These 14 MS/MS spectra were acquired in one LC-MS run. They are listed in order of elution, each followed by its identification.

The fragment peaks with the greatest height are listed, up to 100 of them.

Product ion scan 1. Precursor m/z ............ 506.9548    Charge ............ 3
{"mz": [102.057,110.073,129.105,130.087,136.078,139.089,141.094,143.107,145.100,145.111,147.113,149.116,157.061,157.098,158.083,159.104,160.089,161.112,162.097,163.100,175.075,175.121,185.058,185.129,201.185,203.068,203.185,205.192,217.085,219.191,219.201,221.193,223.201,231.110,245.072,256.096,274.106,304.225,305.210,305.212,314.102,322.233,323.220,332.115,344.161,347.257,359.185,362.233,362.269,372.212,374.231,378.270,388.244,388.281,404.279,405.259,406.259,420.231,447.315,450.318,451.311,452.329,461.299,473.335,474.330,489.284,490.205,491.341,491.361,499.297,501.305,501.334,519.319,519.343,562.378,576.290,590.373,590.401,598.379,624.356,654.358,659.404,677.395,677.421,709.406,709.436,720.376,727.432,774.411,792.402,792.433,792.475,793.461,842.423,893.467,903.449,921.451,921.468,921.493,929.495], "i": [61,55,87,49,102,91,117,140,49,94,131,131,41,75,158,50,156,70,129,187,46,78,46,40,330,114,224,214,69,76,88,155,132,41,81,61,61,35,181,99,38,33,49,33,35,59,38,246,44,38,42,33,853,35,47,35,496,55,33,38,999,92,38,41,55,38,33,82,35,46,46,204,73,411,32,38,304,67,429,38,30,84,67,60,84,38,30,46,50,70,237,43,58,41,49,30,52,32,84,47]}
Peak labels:
ion	m/z
y(1)	451.311
b(1)	406.259
y(2)	598.379
b(2)	519.343
b(3)	590.373
b(5)	792.433
b(2)-H2O	501.334
tag ion	305.212
b(6)	921.493
b(4)-H2O	659.404
y(3)-H2O	709.406
a(2)	491.341
b(4)	677.421
y(5)	929.495
y(3)	727.432
a(1)	378.270
a(3)	562.378
Top hit: (itraq8)-TIASDEFK(itraq8)
Confidence: 99%
Matched intensity: 35%
Backbone bonds with an ion: 7 of 7
From protein: VWFA domain-containing protein (COL6A6, A0ABI7ZNB0)
Neutral mass: 1517.843 Da
Residues the ladder does not order: none

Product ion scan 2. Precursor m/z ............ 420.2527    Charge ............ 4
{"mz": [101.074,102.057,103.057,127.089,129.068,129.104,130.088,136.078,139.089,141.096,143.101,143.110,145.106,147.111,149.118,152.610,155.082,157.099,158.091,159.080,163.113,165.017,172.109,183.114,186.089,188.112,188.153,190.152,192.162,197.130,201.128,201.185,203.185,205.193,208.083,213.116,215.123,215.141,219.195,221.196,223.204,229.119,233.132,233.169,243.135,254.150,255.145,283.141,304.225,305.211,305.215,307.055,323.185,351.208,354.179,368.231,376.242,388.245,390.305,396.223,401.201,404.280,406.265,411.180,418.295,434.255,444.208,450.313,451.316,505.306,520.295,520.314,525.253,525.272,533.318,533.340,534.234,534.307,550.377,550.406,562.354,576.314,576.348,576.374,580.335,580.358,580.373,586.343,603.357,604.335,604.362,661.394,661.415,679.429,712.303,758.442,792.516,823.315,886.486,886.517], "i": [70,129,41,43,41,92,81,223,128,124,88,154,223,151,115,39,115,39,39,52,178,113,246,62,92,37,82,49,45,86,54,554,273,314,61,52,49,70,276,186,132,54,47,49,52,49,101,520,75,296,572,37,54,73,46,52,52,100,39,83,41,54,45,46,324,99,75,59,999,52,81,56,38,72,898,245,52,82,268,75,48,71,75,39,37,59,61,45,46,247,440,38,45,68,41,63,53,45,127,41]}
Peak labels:
ion	m/z
y(1)	451.316
b(2)	533.318
PGQ internal	283.141
b(3)	604.362
b(1)	418.295
tag ion	305.211
y(2)	550.377
b(6)	886.486
y(4)-NH3^2	388.245
PGQI internal	396.223
y(3)	679.429
b(5)	758.442
y(4)	792.516
APGQ internal	354.179
b(3)-H2O	586.343
y(3)-H2O	661.415
a(3)	576.374
a(1)	390.305
Top hit: (itraq8)-LDAPGQIEVK(itraq8)
Confidence: 99%
Matched intensity: 35%
Backbone bonds with an ion: 8 of 9
From protein: Tenascin C (TNC, A0ABI7X4E5)
Neutral mass: 1676.982 Da
Residues the ladder does not order: P4-G5

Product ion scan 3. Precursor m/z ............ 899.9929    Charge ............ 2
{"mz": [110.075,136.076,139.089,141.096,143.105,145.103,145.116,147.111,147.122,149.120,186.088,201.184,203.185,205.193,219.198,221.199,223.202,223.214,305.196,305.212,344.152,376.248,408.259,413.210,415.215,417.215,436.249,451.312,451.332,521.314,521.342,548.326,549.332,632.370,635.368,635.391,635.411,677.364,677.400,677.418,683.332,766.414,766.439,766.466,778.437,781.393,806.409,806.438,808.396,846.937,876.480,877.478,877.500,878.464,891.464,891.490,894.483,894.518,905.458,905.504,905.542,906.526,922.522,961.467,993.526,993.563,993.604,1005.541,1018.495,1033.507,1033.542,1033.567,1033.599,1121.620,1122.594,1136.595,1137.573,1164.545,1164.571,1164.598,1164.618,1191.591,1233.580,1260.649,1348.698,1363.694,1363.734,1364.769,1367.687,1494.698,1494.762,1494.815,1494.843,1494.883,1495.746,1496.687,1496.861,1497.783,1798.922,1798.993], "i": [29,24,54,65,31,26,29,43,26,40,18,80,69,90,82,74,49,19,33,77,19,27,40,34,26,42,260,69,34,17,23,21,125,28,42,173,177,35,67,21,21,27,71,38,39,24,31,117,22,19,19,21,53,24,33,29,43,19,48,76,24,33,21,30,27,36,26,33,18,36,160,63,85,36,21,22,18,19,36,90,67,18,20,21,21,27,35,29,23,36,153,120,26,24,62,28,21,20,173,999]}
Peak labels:
ion	m/z
precursor	1798.993
b(1)	436.249
y(3)	635.411
b(2)	549.332
b(4)	806.438
b(7)	1164.598
tag ion	305.212
b(5)	905.504
y(4)	766.439
y(1)	451.312
b(3)	677.400
b(6)	1033.567
a(1)	408.259
a(4)	778.437
y(6)	993.563
y(9)	1363.734
precursor-NH3^2	891.490
a(2)	521.342
y(5)-NH3	877.478
y(7)	1122.594
b(9)	1348.698
y(5)	894.518
y(5)-H2O	876.480
y(2)-NH3	521.314
Top hit: (itraq8)-MLQEVQMPSK(itraq8)
Confidence: 99%
Matched intensity: 43%
Backbone bonds with an ion: 8 of 9
From protein: Dipeptidyl peptidase 4 (DPP4, Q9N2I7)
Neutral mass: 1797.971 Da
Residues the ladder does not order: P8-S9

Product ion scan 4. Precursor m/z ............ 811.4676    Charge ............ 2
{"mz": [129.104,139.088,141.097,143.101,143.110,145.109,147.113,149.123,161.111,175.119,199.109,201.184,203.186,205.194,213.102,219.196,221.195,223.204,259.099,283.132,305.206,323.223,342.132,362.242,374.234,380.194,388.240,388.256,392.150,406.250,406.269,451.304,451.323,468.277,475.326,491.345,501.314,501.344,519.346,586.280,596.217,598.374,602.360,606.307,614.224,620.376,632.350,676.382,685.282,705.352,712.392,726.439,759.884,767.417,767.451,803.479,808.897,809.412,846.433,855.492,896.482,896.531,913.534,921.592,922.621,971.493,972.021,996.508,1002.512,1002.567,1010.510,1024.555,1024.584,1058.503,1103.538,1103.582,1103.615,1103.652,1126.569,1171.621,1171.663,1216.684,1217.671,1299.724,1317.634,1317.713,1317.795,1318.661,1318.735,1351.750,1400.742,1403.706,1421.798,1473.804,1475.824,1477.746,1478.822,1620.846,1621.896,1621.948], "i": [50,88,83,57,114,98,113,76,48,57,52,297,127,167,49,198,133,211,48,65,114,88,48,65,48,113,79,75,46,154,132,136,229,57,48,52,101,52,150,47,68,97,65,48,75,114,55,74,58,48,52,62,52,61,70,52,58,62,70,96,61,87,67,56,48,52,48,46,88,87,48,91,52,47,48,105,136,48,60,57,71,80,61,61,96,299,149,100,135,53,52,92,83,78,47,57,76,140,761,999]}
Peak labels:
ion	m/z
precursor	1621.948
y(1)	451.323
b(2)	519.346
y(6)	1103.615
y(4)	855.492
b(6)	1024.555
y(5)	1002.567
y(7)	1216.684
b(4)	767.451
y(3)	726.439
b(7)	1171.621
a(2)	491.345
Top hit: (itraq8)-TITFEQFK(itraq8)
Confidence: 90%
Matched intensity: 21%
Backbone bonds with an ion: 7 of 7
From protein: Tubulin polymerization promoting protein (TPPP, A0ABI7VPM0)
Neutral mass: 1620.921 Da
Residues the ladder does not order: none

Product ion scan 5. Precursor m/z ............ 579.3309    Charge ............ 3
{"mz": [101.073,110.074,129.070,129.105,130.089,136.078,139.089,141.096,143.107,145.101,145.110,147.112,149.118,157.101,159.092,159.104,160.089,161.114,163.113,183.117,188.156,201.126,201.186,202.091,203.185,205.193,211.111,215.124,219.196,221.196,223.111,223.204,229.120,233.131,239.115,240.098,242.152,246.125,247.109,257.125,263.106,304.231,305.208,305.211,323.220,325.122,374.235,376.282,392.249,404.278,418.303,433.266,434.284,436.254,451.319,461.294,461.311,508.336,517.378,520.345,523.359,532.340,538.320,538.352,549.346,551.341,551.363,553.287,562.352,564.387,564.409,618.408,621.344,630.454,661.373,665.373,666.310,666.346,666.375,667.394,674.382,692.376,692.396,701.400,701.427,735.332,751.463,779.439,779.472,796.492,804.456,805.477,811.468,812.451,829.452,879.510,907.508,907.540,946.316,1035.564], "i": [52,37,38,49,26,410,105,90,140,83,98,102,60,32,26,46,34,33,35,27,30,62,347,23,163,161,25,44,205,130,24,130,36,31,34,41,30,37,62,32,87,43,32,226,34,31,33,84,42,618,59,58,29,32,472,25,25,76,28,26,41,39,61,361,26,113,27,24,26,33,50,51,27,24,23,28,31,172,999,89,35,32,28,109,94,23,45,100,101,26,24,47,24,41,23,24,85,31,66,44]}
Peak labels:
ion	m/z
b(3)	666.375
b(1)	404.278
y(1)	451.319
immonium Y	136.078
y(2)	538.352
tag ion	305.211
b(2)	551.341
y(3)	701.400
b(4)	779.472
b(5)	907.508
a(1)	376.282
a(4)	751.463
b(6)	1035.564
a(2)	523.359
y(4)-NH3	812.451
QQ internal	257.125
y(1)-NH3	434.284
y(2)-H2O	520.345
y(4)-H2O	811.468
y(4)	829.452
Top hit: (itraq8)-VFDLQQYSK(itraq8)
Confidence: 99%
Matched intensity: 46%
Backbone bonds with an ion: 8 of 8
From protein: Laminin subunit alpha 5 (LAMA5, A0ABI7WF80)
Neutral mass: 1734.971 Da
Residues the ladder does not order: none

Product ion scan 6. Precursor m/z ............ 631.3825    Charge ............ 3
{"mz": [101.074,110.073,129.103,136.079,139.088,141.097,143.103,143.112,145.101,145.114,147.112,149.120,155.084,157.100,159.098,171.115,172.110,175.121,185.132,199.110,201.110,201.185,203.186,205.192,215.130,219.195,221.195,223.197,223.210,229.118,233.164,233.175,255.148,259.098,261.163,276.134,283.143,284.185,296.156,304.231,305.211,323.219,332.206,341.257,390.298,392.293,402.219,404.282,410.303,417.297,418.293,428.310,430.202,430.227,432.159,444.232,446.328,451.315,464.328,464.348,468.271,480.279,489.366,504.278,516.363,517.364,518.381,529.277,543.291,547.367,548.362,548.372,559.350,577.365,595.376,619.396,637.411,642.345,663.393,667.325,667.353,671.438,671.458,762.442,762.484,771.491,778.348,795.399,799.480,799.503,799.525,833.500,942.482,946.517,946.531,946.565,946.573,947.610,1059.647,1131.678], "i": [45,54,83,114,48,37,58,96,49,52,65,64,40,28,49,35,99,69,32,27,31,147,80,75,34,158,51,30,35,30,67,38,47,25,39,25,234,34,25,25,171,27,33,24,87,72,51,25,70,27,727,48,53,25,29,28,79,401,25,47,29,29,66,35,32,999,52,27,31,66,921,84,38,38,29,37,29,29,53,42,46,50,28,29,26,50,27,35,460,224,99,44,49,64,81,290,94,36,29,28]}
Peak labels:
ion	m/z
b(2)	517.364
b(1)	418.293
y(1)	451.315
b(6)	946.565
b(5)	799.503
tag ion	305.211
y(6)	946.573
a(1)	390.298
y(2)	548.372
a(2)	489.366
y(3)	663.393
b(4)	671.438
y(5)	833.500
y(3)^2	332.206
PGQFL internal	543.291
b(7)	1059.647
Top hit: (itraq8)-IVPGQFLAVDPK(itraq8)
Confidence: 99%
Matched intensity: 38%
Backbone bonds with an ion: 9 of 11
From protein: Splicing factor 3B subunit 3 (SF3B3, M3WBJ5)
Neutral mass: 1891.126 Da
Residues the ladder does not order: P3-G4, A8-V9

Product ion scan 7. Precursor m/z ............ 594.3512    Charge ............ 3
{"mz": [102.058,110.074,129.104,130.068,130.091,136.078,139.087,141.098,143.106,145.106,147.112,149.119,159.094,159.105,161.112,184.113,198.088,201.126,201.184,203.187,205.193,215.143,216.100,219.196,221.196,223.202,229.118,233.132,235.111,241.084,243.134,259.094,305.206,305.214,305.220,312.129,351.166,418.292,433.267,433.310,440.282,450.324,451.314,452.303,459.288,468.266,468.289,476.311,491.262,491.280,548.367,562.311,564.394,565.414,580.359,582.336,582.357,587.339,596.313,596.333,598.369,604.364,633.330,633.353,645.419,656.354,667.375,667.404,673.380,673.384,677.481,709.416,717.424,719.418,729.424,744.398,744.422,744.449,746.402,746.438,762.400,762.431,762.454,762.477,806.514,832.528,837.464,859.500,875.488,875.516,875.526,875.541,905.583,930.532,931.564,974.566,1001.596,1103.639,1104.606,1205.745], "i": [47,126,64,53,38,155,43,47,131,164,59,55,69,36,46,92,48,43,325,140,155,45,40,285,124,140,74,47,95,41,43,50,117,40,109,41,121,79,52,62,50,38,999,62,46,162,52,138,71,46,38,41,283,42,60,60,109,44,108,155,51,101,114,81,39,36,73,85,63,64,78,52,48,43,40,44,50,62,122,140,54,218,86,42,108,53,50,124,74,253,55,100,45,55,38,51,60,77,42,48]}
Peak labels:
ion	m/z
y(1)	451.314
b(4)	746.438
y(3)	667.404
b(3)	633.353
y(1)-H2O	433.310
b(7)	1001.596
y(2)	580.359
b(1)	433.267
y(4)-H2O	762.477
b(2)	562.311
tag ion	305.214
Top hit: (itraq8)-QEALLAAISEK(itraq8)
Confidence: 99%
Matched intensity: 18%
Backbone bonds with an ion: 8 of 10
Neutral mass: 1780.032 Da
Residues the ladder does not order: L5-A7

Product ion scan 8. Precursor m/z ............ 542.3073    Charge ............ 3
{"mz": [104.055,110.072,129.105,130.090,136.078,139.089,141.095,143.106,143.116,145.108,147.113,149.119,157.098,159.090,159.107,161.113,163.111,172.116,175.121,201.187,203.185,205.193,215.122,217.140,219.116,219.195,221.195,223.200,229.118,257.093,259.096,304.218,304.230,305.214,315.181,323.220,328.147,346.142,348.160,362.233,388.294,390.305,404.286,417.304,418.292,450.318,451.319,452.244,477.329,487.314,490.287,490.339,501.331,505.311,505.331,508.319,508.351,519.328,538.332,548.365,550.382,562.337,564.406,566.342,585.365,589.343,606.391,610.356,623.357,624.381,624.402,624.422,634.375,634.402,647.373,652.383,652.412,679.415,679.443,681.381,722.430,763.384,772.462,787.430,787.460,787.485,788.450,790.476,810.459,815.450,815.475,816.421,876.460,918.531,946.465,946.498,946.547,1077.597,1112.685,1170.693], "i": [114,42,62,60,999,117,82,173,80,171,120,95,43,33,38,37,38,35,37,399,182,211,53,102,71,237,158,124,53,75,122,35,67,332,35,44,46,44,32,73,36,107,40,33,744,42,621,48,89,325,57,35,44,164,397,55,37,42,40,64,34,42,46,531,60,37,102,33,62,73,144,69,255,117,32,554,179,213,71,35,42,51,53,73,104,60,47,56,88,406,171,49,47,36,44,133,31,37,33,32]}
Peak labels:
ion	m/z
immonium Y	136.078
b(1)	418.292
y(1)	451.319
b(3)	652.383
y(2)	566.342
b(4)	815.450
b(2)	505.331
b(2)-H2O	487.314
b(3)-H2O	634.375
y(3)	679.415
a(3)	624.402
b(5)	946.498
immonium M	104.055
a(1)	390.305
a(4)	787.460
a(2)	477.329
y(4)	810.459
LD internal	229.118
Top hit: (itraq8)-LSFYMLDK(itraq8)
Confidence: 99%
Matched intensity: 48%
Backbone bonds with an ion: 7 of 7
From protein: VWFA domain-containing protein (ITGA1, A0ABI7XSL0)
Neutral mass: 1623.900 Da
Residues the ladder does not order: none

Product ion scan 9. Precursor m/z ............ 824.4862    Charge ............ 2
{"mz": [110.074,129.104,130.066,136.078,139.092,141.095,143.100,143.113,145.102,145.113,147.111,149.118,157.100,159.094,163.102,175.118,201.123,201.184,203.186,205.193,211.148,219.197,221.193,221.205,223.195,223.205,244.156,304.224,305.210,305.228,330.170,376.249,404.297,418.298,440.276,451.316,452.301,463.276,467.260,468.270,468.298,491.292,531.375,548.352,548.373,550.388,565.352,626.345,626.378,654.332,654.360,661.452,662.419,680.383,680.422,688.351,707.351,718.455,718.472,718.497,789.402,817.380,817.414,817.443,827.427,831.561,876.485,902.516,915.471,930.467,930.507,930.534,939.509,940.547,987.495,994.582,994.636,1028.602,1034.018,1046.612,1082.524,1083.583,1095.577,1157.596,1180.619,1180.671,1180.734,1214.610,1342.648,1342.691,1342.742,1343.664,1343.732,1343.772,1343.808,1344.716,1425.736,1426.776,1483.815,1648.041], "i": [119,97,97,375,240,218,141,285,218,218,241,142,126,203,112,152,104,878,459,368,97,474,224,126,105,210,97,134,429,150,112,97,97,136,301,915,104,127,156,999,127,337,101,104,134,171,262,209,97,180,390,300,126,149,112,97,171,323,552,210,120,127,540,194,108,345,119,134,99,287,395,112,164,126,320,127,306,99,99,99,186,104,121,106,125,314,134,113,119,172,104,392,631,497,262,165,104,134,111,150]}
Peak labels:
ion	m/z
b(1)	468.270
y(1)	451.316
y(4)	718.472
b(3)	817.414
tag ion	305.210
b(4)	930.507
b(2)	654.360
immonium Y	136.078
y(5)	831.561
y(6)	994.636
a(1)	440.276
y(3)	661.452
immonium W	159.094
Top hit: (itraq8)-YWYLGPLK(itraq8)
Confidence: 99%
Matched intensity: 28%
Backbone bonds with an ion: 6 of 7
From protein: Acylglycerol kinase, mitochondrial (AGK, A0ABI7YVQ5)
Neutral mass: 1646.958 Da
Residues the ladder does not order: P6-L7

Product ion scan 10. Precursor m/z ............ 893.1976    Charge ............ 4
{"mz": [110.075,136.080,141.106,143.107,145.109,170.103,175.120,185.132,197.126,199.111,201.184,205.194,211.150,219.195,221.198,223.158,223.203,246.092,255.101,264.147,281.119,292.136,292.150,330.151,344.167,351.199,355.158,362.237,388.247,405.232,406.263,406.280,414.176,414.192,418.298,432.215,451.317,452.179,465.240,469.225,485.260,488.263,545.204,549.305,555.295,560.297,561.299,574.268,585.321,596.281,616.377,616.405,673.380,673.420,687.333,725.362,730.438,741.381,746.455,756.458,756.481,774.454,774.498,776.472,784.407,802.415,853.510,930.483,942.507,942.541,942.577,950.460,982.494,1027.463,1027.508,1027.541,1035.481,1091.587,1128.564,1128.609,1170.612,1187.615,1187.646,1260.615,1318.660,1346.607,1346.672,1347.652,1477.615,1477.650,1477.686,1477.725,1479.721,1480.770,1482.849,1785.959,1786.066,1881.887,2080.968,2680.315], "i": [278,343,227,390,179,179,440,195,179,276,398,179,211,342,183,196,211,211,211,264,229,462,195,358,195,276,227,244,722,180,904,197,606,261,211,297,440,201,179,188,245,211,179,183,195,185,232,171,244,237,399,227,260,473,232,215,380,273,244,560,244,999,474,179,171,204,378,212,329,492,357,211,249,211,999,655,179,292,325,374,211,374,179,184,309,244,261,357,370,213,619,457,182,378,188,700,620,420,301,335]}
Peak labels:
ion	m/z
b(5)	774.454
b(1)	406.263
y(8)	1027.541
y(12)	1477.686
b(5)-H2O	756.458
b(7)	942.541
b(4)	673.420
y(1)	175.120
y(16)	1881.887
b(6)-H2O	853.510
MTP internal	330.151
y(9)	1128.564
b(10)	1318.660
y(11)	1346.672
y(5)	673.380
b(3)	616.405
y(7)	930.483
b(9)-NH3	1170.612
y(2)-NH3	344.167
HIMS internal	469.225
y(4)	560.297
b(9)	1187.646
y(6)-NH3	784.407
Top hit: (itraq8)-TPIGTPAMNMATPTPGHIMSMTPEQLQAWR
Confidence: 90%
Matched intensity: 29%
Backbone bonds with an ion: 16 of 29
From protein: Splicing factor 3b subunit 1 (SF3B1, A0ABI7YAB4)
Neutral mass: 3568.761 Da
Residues the ladder does not order: P2-I3, P6-A7, M8-N9, A11-T14, P15-I18, S20-M21, E24-Q25, Q27-W29

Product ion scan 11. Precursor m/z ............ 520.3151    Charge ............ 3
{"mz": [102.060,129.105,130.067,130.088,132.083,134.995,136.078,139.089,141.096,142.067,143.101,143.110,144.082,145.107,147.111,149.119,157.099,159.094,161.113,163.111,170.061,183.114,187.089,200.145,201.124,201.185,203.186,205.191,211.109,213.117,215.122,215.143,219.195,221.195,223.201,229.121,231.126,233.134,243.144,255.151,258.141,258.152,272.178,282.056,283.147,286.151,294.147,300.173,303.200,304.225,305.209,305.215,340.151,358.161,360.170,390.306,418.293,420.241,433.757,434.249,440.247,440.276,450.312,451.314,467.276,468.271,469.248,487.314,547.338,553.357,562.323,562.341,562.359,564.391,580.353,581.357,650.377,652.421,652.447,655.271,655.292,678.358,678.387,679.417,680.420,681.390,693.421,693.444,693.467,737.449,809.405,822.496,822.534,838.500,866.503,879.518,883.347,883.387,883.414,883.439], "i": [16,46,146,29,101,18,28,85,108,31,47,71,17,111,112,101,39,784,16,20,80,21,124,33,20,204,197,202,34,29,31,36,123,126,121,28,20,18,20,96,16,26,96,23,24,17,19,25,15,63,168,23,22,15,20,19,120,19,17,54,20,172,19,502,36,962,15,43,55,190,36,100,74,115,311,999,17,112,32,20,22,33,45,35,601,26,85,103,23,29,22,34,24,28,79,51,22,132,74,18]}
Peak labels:
ion	m/z
b(2)	581.357
b(1)	468.271
immonium W	159.094
b(3)	680.420
y(1)	451.314
y(2)	580.353
a(2)	553.357
a(1)	440.276
tag ion	305.209
a(3)	652.421
y(3)	693.444
y(2)-H2O	562.341
b(4)	866.503
y(4)	879.518
immonium Y	136.078
a(4)	838.500
VW internal	286.151
Top hit: (itraq8)-YLVWLEK(itraq8)
Confidence: 99%
Matched intensity: 54%
Backbone bonds with an ion: 6 of 6
From protein: X-prolyl aminopeptidase 2 (XPNPEP2, A0ABI7W527)
Neutral mass: 1557.923 Da
Residues the ladder does not order: none

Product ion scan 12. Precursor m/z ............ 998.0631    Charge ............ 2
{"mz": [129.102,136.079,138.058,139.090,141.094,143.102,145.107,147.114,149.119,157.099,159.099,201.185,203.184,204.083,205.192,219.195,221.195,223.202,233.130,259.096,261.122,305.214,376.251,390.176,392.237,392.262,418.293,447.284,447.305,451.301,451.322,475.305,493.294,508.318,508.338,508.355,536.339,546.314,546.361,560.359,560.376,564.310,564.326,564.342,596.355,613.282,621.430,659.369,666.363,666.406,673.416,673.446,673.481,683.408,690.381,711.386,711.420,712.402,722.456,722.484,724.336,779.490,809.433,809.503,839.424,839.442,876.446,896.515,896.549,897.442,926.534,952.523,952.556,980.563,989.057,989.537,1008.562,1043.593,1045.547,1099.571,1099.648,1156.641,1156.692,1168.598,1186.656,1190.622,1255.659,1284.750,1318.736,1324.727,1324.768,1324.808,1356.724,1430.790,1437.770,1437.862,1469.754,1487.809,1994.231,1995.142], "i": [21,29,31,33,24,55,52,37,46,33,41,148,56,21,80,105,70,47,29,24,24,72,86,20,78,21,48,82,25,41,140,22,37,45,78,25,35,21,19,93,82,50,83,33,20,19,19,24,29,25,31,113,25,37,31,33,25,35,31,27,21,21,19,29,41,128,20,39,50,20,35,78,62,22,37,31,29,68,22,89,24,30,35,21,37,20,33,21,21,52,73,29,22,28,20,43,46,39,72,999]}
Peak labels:
ion	m/z
precursor	1995.142
y(1)	451.322
b(5)	839.442
b(3)	564.326
y(2)	508.338
tag ion	305.214
y(7)	1043.593
b(6)	952.556
y(6)	896.549
b(11)	1487.809
b(2)	493.294
a(4)	683.408
precursor-H2O^2	989.057
b(8)	1186.656
a(3)	536.339
y(8)	1156.692
b(9)-H2O	1255.659
b(4)	711.386
y(5)	809.503
y(4)	722.484
b(10)-H2O	1356.724
b(3)-H2O	546.314
y(9)	1284.750
y(3)	621.430
Top hit: (itraq8)-STAFQLFSSTLGK(itraq8)
Confidence: 99%
Matched intensity: 40%
Backbone bonds with an ion: 11 of 12
From protein: Serotransferrin (TF, A0ABI7XZV6)
Neutral mass: 1994.112 Da
Residues the ladder does not order: S1-T2

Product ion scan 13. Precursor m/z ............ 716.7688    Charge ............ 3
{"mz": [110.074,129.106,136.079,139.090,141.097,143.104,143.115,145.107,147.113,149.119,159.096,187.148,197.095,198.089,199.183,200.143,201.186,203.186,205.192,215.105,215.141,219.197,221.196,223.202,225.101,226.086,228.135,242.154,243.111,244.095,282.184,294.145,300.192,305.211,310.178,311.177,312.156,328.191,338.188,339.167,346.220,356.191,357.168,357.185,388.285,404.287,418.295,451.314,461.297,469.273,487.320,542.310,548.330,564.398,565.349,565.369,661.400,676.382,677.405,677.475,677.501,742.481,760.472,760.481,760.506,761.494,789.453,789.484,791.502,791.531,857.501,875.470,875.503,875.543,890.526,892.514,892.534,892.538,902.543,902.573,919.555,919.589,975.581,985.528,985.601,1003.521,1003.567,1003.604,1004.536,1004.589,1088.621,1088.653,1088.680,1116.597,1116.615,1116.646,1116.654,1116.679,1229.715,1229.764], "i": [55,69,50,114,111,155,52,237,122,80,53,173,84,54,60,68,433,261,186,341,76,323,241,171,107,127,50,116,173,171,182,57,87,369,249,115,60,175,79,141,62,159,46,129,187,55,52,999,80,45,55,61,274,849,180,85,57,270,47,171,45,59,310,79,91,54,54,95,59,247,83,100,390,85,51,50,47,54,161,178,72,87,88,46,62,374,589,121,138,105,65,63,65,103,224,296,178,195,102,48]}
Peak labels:
ion	m/z
y(1)	451.314
y(2)	564.398
b(6)	1003.567
tag ion	305.211
b(7)	1116.646
y(3)	677.475
QVQ internal	356.191
y(12)-NH3^2	857.501
b(1)	418.295
b(6)-H2O	985.528
LQVQ internal	469.273
Top hit: (itraq8)-IEVVEELQVQILK(itraq8)
Confidence: 95%
Matched intensity: 24%
Backbone bonds with an ion: 6 of 12
From protein: RING-type E3 ubiquitin transferase (RNF123, A0ABI7ZP71)
Neutral mass: 2147.285 Da
Residues the ladder does not order: E2-E6, Q8-Q10

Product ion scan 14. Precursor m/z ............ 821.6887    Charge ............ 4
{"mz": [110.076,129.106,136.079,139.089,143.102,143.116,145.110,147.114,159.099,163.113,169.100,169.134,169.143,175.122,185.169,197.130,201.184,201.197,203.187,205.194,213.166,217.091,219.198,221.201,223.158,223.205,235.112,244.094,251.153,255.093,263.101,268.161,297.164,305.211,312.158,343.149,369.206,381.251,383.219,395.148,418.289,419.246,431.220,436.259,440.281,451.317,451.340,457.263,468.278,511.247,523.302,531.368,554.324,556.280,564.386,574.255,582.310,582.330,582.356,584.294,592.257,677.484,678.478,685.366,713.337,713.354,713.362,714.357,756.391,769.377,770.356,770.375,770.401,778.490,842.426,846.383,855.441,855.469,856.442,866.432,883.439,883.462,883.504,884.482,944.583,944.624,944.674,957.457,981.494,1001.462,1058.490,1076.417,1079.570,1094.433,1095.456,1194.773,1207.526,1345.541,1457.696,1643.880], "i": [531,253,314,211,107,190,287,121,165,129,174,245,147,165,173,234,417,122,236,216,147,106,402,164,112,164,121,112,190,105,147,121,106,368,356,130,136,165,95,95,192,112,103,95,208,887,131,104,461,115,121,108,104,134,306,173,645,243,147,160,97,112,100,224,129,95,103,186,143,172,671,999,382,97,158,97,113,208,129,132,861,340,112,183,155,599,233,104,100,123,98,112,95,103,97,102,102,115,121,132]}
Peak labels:
ion	m/z
b(4)	770.375
y(1)	451.317
b(2)	582.310
b(1)	468.278
tag ion	305.211
b(5)	883.462
a(3)	685.366
a(1)	440.281
a(5)	855.469
LPAV internal	381.251
b(5)-NH3	866.432
y(3)	677.484
a(2)	554.324
b(3)	713.362
y(8)	1194.773
b(7)	1079.570
Top hit: (itraq8)-YNMGLPVDFDQYNDLHLPAVILK(itraq8)
Confidence: 90%
Matched intensity: 25%
Backbone bonds with an ion: 9 of 22
From protein: Rho GTPase activating protein 1 (ARHGAP1, A0ABI7XR39)
Neutral mass: 3282.726 Da
Residues the ladder does not order: P6-V7, D8-L15, H16-V20

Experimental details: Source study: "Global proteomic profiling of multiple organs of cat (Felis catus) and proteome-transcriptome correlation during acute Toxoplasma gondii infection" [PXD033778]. The sample originates from Felis catus. Tissue lysed in urea/thiourea, trypsin digestion, 8-plex iTRAQ labelling, SCX into 20 fractions, nanoLC on C18, TripleTOF 5600 data-dependent acquisition. Sample details: time: 7 days post-infection. Protease: trypsin. Acquired on TripleTOF 5600.